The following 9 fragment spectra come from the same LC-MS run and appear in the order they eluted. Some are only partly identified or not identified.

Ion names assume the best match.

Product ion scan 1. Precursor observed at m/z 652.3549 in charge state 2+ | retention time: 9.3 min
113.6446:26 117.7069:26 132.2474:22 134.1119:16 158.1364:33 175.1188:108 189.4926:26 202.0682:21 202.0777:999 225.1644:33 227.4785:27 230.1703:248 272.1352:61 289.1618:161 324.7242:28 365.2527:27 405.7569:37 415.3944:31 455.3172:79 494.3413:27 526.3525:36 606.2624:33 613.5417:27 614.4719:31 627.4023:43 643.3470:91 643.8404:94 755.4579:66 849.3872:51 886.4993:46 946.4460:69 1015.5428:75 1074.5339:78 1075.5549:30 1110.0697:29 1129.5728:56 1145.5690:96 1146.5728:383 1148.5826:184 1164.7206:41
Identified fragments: 175.1188 [y1 +R] | 289.1618 [y2 +N] | 606.2624 [y5 +GME] | 849.3872 [y8 +ATA] | 946.4460 [y9 +P] | 455.3172 [b2 +K(tmt)P] | 526.3525 [b3 +A] | 627.4023 [b4 +T] | 755.4579 [b6 +AG] | 886.4993 [b7 +M] | 1015.5428 [b8 +E] | 272.1352 [y2-NH3] | 643.3470 [parent-H2O^2] | 643.8404 [parent-NH3^2] | 230.1703 [tag ion]
ID: K(tmt)PATAGMENR
ID confidence: 0.95
PTMs: a TMT 6/10/11-plex tag on K1
Molecular formula: C51[13C]4H95N16[15N]O17S
Calculated monoisotopic mass: 1302.6917 Da
Precursor error: +2.7 ppm
Bond coverage: 9 of 9
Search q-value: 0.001
Measured neutral mass: 1302.695 Da

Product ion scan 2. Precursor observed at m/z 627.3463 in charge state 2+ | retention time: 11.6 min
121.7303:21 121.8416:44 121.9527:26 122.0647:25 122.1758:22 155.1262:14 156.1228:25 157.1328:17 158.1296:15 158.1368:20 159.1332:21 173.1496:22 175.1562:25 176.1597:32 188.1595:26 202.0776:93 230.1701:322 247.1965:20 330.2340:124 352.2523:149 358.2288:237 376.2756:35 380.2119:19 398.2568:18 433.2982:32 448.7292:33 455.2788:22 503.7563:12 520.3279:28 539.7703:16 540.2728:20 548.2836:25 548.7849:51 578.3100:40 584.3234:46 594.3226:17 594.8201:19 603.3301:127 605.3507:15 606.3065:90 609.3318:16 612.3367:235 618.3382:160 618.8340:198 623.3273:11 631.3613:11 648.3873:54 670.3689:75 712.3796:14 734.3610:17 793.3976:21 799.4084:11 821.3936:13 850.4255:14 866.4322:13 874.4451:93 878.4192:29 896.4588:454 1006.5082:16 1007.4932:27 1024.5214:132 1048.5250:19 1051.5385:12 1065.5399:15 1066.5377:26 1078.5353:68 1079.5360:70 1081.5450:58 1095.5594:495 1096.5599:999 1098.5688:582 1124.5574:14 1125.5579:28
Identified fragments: 376.2756 [y1 +K(tmt)] | 433.2982 [y2 +G] | 520.3279 [y3 +S] | 648.3873 [y4 +Q] | 799.4084 [y5 +E(na)] | 896.4588 [y6 +P] | 448.7292 [y6^2] | 358.2288 [b1 +(tmt)-Q] | 455.2788 [b2 +P] | 606.3065 [b3 +E(na)] | 734.3610 [b4 +Q] | 821.3936 [b5 +S] | 878.4192 [b6 +G] | 631.3613 [y4-NH3] | 330.2340 [a1] | 578.3100 [a3] | 793.3976 [a5] | 850.4255 [a6] | 618.3382 [parent-H2O^2] | 618.8340 [parent-NH3^2] | 230.1701 [tag ion]
ID: (tmt)-QPEQSGK(tmt) and a sodium ion in place of a proton (+21.982 Da), position not fixed by the fragments
ID confidence: 0.90
Measured neutral mass: 1252.678 Da

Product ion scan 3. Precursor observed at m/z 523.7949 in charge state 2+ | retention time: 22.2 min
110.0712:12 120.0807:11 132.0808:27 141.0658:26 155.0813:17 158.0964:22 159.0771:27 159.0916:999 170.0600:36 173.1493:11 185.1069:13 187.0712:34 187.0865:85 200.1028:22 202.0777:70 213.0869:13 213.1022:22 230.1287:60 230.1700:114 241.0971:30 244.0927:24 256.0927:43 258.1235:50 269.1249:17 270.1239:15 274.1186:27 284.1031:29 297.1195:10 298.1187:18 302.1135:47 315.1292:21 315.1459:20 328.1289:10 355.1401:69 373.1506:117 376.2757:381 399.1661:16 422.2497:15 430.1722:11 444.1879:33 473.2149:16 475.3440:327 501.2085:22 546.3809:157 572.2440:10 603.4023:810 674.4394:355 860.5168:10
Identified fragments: 376.2757 [y1 +K(tmt)] | 475.3440 [y2 +V] | 546.3809 [y3 +A] | 603.4023 [y4 +G] | 674.4394 [y5 +A] | 860.5168 [y6 +W] | 187.0712 [b2 +AD] | 373.1506 [b3 +W] | 444.1879 [b4 +A] | 501.2085 [b5 +G] | 572.2440 [b6 +A] | 422.2497 [y6-NH3^2] | 355.1401 [b3-H2O] | 159.0771 [a2] | 473.2149 [a5] | 200.1028 [internal-AGA] | 230.1287 [internal-WA-CO] | 258.1235 [internal-WA] | 274.1186 [internal-DW-CO] | 302.1135 [internal-DW] | 315.1459 [internal-WAG] | 430.1722 [internal-DWAG] | 159.0916 [imm(W)] | 230.1700 [tag ion]
ID: ADWAGAVK(tmt)
ID confidence: 0.99
PTMs: a TMT 6/10/11-plex tag on K8
Molecular formula: C45[13C]4H76N11[15N]O13
Calculated monoisotopic mass: 1045.5759 Da
Precursor error: -0.7 ppm
Bond coverage: 6 of 7
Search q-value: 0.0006
Measured neutral mass: 1045.575 Da

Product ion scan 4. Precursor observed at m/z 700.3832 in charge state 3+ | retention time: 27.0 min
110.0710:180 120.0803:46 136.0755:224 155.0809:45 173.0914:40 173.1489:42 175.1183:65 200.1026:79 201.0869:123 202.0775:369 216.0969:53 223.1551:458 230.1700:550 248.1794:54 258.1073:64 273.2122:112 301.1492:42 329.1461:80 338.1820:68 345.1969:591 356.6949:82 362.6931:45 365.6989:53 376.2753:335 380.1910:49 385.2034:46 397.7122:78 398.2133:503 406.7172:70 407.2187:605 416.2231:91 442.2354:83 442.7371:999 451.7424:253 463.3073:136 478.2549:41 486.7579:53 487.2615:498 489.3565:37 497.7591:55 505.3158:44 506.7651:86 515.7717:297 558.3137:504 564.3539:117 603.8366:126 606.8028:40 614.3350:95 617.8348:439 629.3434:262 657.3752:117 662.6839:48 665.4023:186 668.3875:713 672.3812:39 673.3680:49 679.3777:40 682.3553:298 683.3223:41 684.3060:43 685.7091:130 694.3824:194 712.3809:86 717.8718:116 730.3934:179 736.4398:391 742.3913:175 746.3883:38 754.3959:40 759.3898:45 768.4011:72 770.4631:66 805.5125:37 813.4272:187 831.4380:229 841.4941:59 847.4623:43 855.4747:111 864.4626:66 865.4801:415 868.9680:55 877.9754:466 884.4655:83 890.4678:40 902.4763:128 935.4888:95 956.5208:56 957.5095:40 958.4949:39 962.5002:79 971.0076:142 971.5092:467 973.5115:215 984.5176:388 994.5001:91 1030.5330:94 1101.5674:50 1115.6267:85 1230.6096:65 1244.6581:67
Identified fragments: 489.3565 [y2 +K(tmt)I] | 1115.6267 [y8] | 558.3137 [y8^2] | 1244.6581 [y9 +E] | 679.3777 [y10^2 +L] | 877.9754 [y14^2] | 345.1969 [b1 +(tmt)-D] | 614.3350 [b4 +PTA] | 742.3913 [b5 +Q] | 855.4747 [b6 +L] | 984.5176 [b7 +E] | 868.9680 [y14-H2O^2] | 956.5208 [a7] | 694.3824 [parent-H2O^3] | 110.0710 [imm(H)] | 230.1700 [tag ion]
ID: (tmt)-DPTAQLEHEATTSK(tmt)I
ID confidence: 0.35
Measured neutral mass: 2098.128 Da

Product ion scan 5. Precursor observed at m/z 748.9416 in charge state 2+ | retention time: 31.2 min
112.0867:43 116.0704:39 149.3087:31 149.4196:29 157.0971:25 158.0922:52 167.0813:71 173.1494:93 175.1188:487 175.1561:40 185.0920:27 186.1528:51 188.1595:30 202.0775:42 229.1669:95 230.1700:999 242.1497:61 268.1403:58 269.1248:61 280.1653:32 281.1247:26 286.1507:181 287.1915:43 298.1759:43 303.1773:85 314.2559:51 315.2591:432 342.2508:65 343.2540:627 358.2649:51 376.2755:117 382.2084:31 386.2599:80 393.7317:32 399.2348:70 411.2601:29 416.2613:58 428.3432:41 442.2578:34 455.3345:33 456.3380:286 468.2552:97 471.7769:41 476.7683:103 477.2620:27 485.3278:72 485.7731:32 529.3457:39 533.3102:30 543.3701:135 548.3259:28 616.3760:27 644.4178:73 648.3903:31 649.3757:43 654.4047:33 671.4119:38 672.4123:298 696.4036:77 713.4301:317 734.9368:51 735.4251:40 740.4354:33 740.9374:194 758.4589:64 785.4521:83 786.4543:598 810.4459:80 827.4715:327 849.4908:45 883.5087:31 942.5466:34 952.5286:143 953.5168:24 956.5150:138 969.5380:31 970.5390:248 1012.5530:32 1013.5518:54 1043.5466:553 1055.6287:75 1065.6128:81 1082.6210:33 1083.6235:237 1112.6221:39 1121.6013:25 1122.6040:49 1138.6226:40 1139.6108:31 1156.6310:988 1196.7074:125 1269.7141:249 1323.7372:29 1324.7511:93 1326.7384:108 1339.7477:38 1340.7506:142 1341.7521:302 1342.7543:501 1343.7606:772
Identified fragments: 376.2755 [y1 +K(tmt)] | 548.3259 [y3 +GD] | 649.3757 [y4 +T] | 849.4908 [y6 +SL] | 1012.5530 [y7 +Y] | 287.1915 [b1 +(tmt)-G] | 386.2599 [b2 +V] | 485.3278 [b3 +V] | 648.3903 [b4 +Y] | 735.4251 [b5 +S] | 1121.6013 [b9] | 358.2649 [a2] | 740.4354 [parent-NH3^2] | 230.1700 [tag ion]
ID: (tmt)-GVVYSLTGDK(tmt)
ID confidence: 0.75
Measured neutral mass: 1495.869 Da

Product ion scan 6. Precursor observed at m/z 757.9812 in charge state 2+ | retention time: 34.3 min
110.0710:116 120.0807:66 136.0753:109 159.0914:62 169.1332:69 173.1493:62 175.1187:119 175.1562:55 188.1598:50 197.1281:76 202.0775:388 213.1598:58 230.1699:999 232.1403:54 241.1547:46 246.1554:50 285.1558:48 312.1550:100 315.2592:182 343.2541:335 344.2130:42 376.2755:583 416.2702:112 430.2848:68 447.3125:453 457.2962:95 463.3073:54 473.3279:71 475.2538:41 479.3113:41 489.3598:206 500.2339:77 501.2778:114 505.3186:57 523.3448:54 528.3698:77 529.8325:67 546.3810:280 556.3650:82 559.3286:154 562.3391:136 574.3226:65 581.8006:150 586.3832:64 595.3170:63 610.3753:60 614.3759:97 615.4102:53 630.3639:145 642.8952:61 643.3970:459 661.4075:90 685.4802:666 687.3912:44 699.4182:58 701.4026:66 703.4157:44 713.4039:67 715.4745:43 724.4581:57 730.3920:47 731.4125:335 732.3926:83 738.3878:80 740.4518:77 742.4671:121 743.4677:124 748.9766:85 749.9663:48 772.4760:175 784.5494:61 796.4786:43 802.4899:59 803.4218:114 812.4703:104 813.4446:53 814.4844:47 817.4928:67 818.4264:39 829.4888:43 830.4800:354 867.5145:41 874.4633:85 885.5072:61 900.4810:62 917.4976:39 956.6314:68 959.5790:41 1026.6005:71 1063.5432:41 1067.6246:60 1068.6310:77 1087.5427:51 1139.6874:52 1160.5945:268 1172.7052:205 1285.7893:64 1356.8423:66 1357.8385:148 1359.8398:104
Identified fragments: 376.2755 [y1 +K(tmt)] | 489.3598 [y2 +L] | 685.4802 [y4 +PV] | 784.5494 [y5 +V] | 956.6314 [y7 +AT] | 1172.7052 [y9 +SE] | 343.2541 [b1 +(tmt)-I] | 430.2848 [b2 +S] | 559.3286 [b3 +E] | 630.3639 [b4 +A] | 731.4125 [b5 +T] | 830.4800 [b6 +V] | 1026.6005 [b8 +PV] | 1139.6874 [b9 +L] | 713.4039 [b5-H2O] | 812.4703 [b6-H2O] | 315.2592 [a1] | 703.4157 [a5] | 802.4899 [a6] | 748.9766 [parent-H2O^2] | 230.1699 [tag ion]
ID: (tmt)-ISEATVPVLK(tmt)
ID confidence: 0.99
PTMs: a TMT 6/10/11-plex tag on the N-terminus and a TMT 6/10/11-plex tag on K10
Molecular formula: C64[13C]8H125N13[15N]2O19
Calculated monoisotopic mass: 1513.9485 Da
Precursor error: -0.4 ppm
Bond coverage: 8 of 9
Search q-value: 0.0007
Measured neutral mass: 1513.948 Da

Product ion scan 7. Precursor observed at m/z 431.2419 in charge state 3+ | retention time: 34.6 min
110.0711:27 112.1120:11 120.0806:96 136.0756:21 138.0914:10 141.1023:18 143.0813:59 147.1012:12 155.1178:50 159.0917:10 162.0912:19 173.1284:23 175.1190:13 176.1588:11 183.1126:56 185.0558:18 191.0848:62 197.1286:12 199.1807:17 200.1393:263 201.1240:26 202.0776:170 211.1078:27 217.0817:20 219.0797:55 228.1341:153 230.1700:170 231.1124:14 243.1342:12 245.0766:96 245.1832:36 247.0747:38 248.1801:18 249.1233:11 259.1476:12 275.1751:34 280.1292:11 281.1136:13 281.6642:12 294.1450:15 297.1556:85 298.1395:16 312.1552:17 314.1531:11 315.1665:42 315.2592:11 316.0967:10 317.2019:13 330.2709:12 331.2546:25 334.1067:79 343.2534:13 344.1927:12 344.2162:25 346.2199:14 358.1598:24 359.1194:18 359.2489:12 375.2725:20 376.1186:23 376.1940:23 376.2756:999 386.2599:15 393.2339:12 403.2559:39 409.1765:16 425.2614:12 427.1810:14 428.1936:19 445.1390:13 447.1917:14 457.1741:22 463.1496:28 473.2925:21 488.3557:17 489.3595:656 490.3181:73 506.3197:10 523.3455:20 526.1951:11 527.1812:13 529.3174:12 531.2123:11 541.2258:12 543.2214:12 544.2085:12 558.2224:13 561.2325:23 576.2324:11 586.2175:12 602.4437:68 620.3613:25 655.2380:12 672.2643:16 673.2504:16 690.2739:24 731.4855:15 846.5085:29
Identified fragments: 376.2756 [y1 +K(tmt)] | 489.3595 [y2 +L] | 245.1832 [y2^2] | 602.4437 [y3 +L] | 731.4855 [y4 +E] | 846.5085 [y5 +D] | 228.1341 [b2 +NL] | 315.1665 [b3 +S] | 561.2325 [b5 +MD] | 690.2739 [b6 +E] | 359.2489 [y1-NH3] | 211.1078 [b2-NH3] | 297.1556 [b3-H2O] | 298.1395 [b3-NH3] | 428.1936 [b4-H2O] | 543.2214 [b5-H2O] | 544.2085 [b5-NH3] | 672.2643 [b6-H2O] | 673.2504 [b6-NH3] | 200.1393 [a2] | 173.1284 [internal-LS-CO] | 183.1126 [internal-LS-H2O] | 191.0848 [internal-SM-CO] | 201.1240 [internal-LS] | 217.0817 [internal-DE-CO] | 219.0797 [internal-SM] | 243.1342 [internal-EL] | 245.0766 [internal-DE] | 247.0747 [internal-MD] | 316.0967 [internal-SMD-H2O] | 334.1067 [internal-SMD] | 358.1598 [internal-DEL] | 376.1186 [internal-MDE] | 447.1917 [internal-LSMD] | 463.1496 [internal-SMDE] | 230.1700 [tag ion]
ID: NLSMDELLK(tmt)
ID confidence: 0.99
PTMs: a TMT 6/10/11-plex tag on K9
Molecular formula: C53[13C]4H99N12[15N]O18S
Calculated monoisotopic mass: 1290.7056 Da
Precursor error: -1.4 ppm
Bond coverage: 7 of 8
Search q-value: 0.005
Measured neutral mass: 1290.704 Da

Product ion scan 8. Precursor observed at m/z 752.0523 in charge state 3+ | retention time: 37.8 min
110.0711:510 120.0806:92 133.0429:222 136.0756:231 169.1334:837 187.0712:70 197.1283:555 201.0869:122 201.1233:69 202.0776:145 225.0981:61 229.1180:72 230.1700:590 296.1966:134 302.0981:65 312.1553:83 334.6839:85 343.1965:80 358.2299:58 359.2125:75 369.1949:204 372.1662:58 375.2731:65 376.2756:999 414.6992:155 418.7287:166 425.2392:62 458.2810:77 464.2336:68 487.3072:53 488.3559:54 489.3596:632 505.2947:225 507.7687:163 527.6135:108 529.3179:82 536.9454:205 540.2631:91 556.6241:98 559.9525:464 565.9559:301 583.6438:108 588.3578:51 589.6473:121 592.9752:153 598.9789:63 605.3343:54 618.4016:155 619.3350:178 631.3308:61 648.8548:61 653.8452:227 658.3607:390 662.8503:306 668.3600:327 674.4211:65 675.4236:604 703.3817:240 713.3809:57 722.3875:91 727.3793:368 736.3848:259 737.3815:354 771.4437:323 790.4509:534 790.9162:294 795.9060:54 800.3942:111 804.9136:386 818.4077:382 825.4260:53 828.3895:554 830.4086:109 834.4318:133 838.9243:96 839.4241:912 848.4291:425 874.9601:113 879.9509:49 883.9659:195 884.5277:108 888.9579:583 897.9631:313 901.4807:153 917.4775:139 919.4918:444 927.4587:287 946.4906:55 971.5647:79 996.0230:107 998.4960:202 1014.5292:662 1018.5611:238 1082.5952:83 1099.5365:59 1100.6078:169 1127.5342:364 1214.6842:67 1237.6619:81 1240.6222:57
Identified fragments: 376.2756 [y1 +K(tmt)] | 588.3578 [y3 +T(-h2o)E] | 703.3817 [y4 +D] | 818.4077 [y5 +D] | 917.4775 [y6 +V] | 1014.5292 [y7 +P] | 507.7687 [y7^2] | 358.2299 [b2 +(tmt)-GA] | 505.2947 [b3 +F] | 668.3600 [b4 +Y] | 828.3895 [b5 +C(cam)] | 927.4587 [b6 +V] | 998.4960 [b7 +A] | 1127.5342 [b8 +E] | 1240.6222 [b9 +L] | 487.3072 [y2-H2O] | 800.3942 [y5-H2O] | 1099.5365 [a8] | 312.1553 [internal-PVD] | 425.2392 [internal-LPVD] | 120.0806 [imm(F)] | 133.0429 [imm(C(cam))] | 136.0756 [imm(Y)] | 230.1700 [tag ion]
ID: (tmt)-GAFYC(cam)VAELPVDDT(-h2o)EK(tmt)
ID confidence: 0.60
Other contenders: (tmt)-GAFYC(cam)VAELPVDDTE(-h2o)K(tmt), probability 0.25; (tmt)-GAFYC(cam)VAELPVDD(-h2o)TEK(tmt), probability 0.05
Measured neutral mass: 2253.135 Da

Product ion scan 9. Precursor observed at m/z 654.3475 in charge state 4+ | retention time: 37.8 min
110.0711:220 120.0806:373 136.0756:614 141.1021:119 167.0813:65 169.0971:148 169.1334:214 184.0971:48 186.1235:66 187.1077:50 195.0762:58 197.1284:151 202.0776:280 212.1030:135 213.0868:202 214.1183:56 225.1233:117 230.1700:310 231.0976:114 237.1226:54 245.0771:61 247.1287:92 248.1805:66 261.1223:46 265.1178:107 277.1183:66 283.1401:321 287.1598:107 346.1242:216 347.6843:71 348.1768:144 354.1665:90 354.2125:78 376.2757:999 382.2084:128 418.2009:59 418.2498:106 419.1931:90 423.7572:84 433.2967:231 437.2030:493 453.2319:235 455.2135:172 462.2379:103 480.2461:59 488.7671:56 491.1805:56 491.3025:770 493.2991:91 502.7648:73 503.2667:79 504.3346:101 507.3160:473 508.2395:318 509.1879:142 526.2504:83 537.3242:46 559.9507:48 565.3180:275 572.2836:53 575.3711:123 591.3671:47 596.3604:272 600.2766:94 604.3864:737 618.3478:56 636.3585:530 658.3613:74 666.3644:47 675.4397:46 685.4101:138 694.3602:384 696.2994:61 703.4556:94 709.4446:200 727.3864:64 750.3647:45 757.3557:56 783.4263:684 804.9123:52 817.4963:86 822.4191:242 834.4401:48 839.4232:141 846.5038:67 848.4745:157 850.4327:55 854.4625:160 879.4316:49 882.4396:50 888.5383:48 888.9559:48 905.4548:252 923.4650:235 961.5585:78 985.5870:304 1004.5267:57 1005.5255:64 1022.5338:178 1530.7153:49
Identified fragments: 376.2757 [y1 +K(tmt)] | 491.3025 [y2 +D] | 604.3864 [y3 +L] | 703.4556 [y4 +V] | 817.4963 [y5 +N] | 888.5383 [y6 +A] | 985.5870 [y7 +P] | 493.2991 [y7^2] | 418.2498 [b2 +(tmt)-TS] | 565.3180 [b3 +F] | 694.3602 [b4 +E] | 822.4191 [b5 +Q] | 923.4650 [b6 +T] | 1022.5338 [b7 +V] | 1530.7153 [b11] | 905.4548 [b6-H2O] | 1004.5267 [b7-H2O] | 537.3242 [a3] | 666.3644 [a4] | 283.1401 [internal-PAN] | 346.1242 [internal-TED] | 382.2084 [internal-VPAN] | 509.1879 [internal-YTED] | 120.0806 [imm(F)] | 136.0756 [imm(Y)] | 230.1700 [tag ion] | 1005.5255 [b7-H2O iso1]
ID: (tmt)-TSFEQTVYTEDVPANVLDK(tmt)
ID confidence: 0.99
PTMs: a TMT 6/10/11-plex tag on the N-terminus and a TMT 6/10/11-plex tag on K19
Molecular formula: C111[13C]8H186N24[15N]2O39
Calculated monoisotopic mass: 2613.3580 Da
Precursor error: +1.1 ppm
Bond coverage: 14 of 18
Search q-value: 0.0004
Measured neutral mass: 2613.361 Da

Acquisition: Derived from Chryseobacterium sp. P567. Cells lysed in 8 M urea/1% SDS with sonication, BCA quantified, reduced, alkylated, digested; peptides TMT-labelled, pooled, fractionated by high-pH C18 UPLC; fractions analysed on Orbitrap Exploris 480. Recorded for this sample: strain: WX1; material: cells; time: 24 h; medium: doxycycline degradation medium. Cleaved with trypsin. The peptide ions were fragmented by HCD; the mass spectrometer was Orbitrap Exploris 480.